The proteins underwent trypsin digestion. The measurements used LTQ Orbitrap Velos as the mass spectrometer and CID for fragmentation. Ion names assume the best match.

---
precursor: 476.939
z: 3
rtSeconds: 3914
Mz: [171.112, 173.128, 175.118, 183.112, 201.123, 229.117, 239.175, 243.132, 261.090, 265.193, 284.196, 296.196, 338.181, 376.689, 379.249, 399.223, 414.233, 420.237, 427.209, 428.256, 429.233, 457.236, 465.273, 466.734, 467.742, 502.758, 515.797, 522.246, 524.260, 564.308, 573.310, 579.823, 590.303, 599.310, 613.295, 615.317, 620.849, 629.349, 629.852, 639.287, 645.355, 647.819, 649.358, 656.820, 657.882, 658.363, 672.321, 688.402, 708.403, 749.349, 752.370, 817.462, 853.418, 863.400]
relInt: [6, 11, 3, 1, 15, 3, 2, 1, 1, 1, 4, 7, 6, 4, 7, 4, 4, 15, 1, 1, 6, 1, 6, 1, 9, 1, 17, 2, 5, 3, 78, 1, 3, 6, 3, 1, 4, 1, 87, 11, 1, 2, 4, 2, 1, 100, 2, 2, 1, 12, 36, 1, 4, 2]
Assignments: y4(2+) at 265.193 | y6(2+) +VE at 379.249 | y8(2+) +GD at 465.273 | y9(2+) +T at 515.797 | y10(2+) +D at 573.310 | y11(2+) +I at 629.852 | y11(3+) at 420.237 | y12(2+) +G at 658.363 | b2 +LG at 171.112 | b3 +I at 284.196 | b4 +D at 399.223 | b7 +TGD at 672.321 | y10-18(2+) at 564.308 | y11-18(2+) at 620.849 | y12-18(2+) at 649.358 | int(ID-28) at 201.123 | int(ID) at 229.117 | int(EL) at 243.132
Candidate sequences:
* LGIDTGDVELLRK (99%)
Molecular formula: C62H109N17O21
Theoretical neutral mass: 1427.7984 Da
Share of listed intensity explained: 69%
Observed mass: 1427.795 Da
Order not fixed by the main ion series: G6-D7, V8-E9, L10-K13